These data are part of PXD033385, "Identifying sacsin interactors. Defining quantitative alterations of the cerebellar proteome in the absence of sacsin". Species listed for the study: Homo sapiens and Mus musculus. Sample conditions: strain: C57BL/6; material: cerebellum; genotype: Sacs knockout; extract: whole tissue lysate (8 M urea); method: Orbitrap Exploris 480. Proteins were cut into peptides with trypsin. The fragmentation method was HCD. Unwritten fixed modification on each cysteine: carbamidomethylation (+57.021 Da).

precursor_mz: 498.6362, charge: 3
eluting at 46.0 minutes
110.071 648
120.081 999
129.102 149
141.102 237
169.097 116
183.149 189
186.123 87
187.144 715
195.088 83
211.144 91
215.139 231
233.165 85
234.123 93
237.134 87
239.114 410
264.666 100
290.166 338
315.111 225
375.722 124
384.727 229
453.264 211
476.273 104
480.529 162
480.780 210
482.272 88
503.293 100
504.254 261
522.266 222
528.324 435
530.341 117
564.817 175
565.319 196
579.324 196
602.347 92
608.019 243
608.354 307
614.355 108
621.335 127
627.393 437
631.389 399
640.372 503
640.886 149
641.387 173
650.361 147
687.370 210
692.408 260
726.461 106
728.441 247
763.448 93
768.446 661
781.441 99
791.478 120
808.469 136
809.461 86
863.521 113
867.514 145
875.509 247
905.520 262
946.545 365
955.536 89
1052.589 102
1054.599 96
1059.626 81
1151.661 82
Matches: {"TLFIGVHVPLGGRK": "90%"}
PTMs: none
Molecular formula: C70H116N20O16
Monoisotopic mass: 1492.8878 Da
Error: -0.7 ppm
Bond coverage: 5 of 13
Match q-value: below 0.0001
Marked peaks: 120.081 immonium F, 187.144 a2, 768.446 b7, 110.071 immonium H, 627.393 y6, 631.389 b6, 946.545 b9-H2O, 215.139 b2, 384.727 b7^2, 129.102 y1-H2O, 867.514 b8, 375.722 b7-H2O^2, 530.341 y5, 863.521 y8, 726.461 y7, 1059.626 b10-H2O